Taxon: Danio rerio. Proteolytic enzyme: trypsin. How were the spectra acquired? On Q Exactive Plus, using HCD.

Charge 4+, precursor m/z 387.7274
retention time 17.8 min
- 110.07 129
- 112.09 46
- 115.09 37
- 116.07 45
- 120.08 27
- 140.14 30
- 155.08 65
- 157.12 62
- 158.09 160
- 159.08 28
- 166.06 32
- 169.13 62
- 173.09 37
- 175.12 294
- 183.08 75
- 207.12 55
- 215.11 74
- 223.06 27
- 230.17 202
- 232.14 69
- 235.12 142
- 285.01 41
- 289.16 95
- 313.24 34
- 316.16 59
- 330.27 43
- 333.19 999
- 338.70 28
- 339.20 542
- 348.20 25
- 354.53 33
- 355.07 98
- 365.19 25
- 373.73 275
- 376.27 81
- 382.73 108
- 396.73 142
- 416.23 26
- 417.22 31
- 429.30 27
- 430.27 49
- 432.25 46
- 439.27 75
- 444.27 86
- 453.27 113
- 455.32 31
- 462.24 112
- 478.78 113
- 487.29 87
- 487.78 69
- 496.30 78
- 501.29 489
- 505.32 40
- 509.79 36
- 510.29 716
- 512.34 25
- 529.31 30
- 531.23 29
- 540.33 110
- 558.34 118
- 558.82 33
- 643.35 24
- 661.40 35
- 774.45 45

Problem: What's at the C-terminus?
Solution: It is arginine (R).

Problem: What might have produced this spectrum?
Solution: EAK(+229.16)PHINPVTGR, very high, 99%

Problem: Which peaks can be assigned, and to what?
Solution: 110.07 = Imm-H; 112.09 = Imm-R-NH3; 158.09 = y1-NH3; 159.08 = internal TG; 173.09 = a2; 175.12 = y1; 183.08 = b2-H2O; 207.12 = internal PH-CO; 215.11 = y2-NH3; 230.17 = whole tag; 232.14 = y2; 235.12 = internal PH; 316.16 = y3-NH3; 333.19 = y3; 348.20 = internal PHI; 365.19 = internal HIN; 396.73 = b5^2; 429.30 = internal AK(+229.16); 432.25 = y4; 444.27 = b6-H2O^2; 453.27 = b6^2; 455.32 = internal K(+229.16)P; 462.24 = internal PHIN; 501.29 = b7-H2O^2; 510.29 = b7^2; 529.31 = y5; 540.33 = b3-H2O; 558.34 = b3; 558.82 = b8^2; 643.35 = y6; 774.45 = b5-H2O

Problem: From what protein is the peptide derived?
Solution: Chaperone Ric-8A (ric8a, Q642H7), residues 460 to 471.

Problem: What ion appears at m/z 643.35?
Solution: m/z 643.35 is due to y6, that is, the last 6 residues (NPVTGR), charge 1+.

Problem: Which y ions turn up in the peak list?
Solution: y1, y2, y3, y4, y5 and y6.